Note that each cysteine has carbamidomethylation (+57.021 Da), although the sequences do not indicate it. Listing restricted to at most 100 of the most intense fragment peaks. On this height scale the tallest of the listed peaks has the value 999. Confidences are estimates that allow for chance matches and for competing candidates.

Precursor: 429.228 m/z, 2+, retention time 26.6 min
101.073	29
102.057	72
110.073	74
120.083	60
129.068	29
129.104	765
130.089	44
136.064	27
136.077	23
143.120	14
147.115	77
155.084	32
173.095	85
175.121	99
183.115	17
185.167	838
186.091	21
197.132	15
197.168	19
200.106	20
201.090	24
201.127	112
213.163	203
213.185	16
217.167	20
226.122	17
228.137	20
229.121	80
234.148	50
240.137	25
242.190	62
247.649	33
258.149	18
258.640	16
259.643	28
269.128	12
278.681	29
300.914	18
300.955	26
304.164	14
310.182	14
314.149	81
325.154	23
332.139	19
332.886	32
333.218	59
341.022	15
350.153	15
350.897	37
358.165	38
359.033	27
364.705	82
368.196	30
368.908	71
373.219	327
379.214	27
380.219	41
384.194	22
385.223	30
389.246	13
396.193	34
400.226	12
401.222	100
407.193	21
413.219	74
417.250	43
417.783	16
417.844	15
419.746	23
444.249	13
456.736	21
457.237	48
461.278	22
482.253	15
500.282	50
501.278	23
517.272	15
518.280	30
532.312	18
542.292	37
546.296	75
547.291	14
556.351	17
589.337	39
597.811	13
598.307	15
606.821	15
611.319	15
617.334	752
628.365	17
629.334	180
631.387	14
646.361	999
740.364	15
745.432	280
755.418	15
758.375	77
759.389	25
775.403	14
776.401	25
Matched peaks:
  175.12 y1 +R
  304.16 y2 +E
  401.22 y3 +P
  500.28 y4 +V
  629.33 y5 +E
  758.38 y6 +E
  229.12 b2 +VE
  358.17 b3 +E
  457.24 b4 +V
  384.19 y3-NH3
  611.32 y5-H2O
  740.36 y6-H2O
  201.13 a2
  102.06 imm E
Peptide: VEEVPER, probability 0.90
Modified residues: none
Chemical formula: C36H60N10O14
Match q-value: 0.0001
Residues whose order the peaks leave open: none

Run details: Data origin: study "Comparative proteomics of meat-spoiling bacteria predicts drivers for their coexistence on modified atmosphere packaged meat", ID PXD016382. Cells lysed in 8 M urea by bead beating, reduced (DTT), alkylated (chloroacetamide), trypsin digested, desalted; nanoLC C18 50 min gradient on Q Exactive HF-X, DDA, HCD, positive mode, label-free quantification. Digestion of the proteins employed trypsin. Instrument: Q Exactive HF-X; fragmentation: HCD.